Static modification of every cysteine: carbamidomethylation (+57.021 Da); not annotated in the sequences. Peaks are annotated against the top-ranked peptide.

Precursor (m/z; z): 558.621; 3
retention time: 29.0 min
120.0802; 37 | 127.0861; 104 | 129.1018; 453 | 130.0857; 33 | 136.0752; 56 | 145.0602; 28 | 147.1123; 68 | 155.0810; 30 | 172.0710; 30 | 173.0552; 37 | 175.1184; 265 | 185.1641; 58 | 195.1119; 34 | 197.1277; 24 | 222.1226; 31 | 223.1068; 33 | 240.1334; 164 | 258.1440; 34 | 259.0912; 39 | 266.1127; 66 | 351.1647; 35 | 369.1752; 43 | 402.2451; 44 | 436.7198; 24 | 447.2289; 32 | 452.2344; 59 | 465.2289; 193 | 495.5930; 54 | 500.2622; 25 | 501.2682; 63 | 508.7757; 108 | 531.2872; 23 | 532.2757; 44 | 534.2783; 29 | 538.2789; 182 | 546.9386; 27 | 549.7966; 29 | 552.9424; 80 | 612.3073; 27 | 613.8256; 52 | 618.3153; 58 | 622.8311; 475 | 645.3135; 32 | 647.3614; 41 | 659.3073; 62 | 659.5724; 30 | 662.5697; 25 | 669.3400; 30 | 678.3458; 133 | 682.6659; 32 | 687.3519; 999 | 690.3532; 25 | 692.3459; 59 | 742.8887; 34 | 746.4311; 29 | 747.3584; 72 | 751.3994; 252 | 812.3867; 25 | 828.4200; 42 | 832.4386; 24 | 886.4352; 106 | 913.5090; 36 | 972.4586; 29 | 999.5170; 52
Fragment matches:
175.12 → y1
402.25 → y3
531.29 → y4
618.32 → y5
747.36 → y6
452.23 → y7(2+)
508.78 → y8(2+)
622.83 → y10(2+)
687.35 → y11(2+)
751.40 → y12(2+)
501.27 → y12(3+)
173.06 → b1
886.44 → y7-NH3
999.52 → y8-NH3
500.26 → y8-NH3(2+)
549.80 → y9-NH3(2+)
613.83 → y10-H2O(2+)
678.35 → y11-H2O(2+)
742.89 → y12-NH3(2+)
145.06 → a1
552.94 → precursor-NH3(3+)
240.13 → internal KE-H2O
258.14 → internal KE
259.09 → internal EE
Peptide candidates:
#1 [+43.0058]-EKEEVIRESENIR (confidence 99%)
PTMs: carbamylation on the N-terminus; Formula: C68H116N22O27; Source protein: Titin (TTN, Q8WZ42); Residues: 6573-6585; Protein's organism: Homo sapiens; Order not shown by the fragments: E4-V5, N11-I12

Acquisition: Species sampled: Homo sapiens. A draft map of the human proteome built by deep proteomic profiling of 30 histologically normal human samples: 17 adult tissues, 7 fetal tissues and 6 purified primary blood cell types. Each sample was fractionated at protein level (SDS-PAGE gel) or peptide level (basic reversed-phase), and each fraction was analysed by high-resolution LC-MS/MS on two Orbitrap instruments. The sample: clinical group: histologically normal; time: fetal; material: heart; extract: basic reversed-phase peptide fractionation; method: basic reversed-phase fractionation, LTQ Orbitrap Elite; fraction: 17. Digestion was done with trypsin. Fragmentation type: HCD.